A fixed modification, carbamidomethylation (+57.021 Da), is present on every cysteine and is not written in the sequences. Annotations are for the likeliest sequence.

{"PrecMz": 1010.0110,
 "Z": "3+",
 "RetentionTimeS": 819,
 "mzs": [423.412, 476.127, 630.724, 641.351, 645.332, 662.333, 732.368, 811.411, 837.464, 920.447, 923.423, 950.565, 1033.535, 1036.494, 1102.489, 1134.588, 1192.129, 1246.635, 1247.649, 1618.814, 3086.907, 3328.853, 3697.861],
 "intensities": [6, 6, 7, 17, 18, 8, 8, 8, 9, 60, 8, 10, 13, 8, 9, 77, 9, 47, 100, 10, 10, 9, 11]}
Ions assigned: no ion series assigned
First choice: unassigned
Neutral mass: 3027.011 Da

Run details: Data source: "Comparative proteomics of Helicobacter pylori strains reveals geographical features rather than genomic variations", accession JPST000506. Sample details: organism: Helicobacter pylori. Proteins were proteolysed with trypsin.